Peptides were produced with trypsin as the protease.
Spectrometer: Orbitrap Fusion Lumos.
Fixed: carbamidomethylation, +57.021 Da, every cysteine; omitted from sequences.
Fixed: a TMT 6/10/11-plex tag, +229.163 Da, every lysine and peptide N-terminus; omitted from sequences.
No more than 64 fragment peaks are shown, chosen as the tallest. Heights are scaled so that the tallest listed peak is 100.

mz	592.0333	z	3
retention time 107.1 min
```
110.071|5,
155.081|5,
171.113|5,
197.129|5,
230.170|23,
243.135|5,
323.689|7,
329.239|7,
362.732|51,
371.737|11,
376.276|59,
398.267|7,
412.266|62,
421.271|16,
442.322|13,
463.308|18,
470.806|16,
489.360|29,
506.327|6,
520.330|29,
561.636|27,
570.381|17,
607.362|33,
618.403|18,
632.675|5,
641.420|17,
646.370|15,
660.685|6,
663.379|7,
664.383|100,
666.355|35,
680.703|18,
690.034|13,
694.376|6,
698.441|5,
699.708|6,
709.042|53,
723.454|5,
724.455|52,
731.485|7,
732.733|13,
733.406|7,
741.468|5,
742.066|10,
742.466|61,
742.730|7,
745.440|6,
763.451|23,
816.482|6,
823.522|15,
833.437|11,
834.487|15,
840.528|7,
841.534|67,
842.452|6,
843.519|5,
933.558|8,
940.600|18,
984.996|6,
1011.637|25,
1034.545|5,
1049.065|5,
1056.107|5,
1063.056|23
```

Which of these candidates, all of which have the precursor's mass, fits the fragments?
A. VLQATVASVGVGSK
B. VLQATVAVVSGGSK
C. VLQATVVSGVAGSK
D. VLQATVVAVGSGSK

Option: D; peptide: VLQATVVAVGSGSK.

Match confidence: 0.99
Interpreted peaks: 664.383 = y(5), 841.534 = b(6), 742.466 = b(5), 376.276 = y(1), 724.455 = b(5)-H2O, 607.362 = y(4), 520.330 = y(3), 1011.637 = b(8), 230.170 = cleaved tag, 763.451 = y(6), 463.308 = y(2), 940.600 = b(7), 641.420 = b(4), 570.381 = b(3), 646.370 = y(5)-H2O, 834.487 = y(7), 823.522 = b(6)-H2O, 442.322 = b(2), 933.558 = y(8), 323.689 = y(5)-H2O++, 329.239 = b(1), 745.440 = y(6)-H2O, 816.482 = y(7)-H2O, 171.113 = int. VA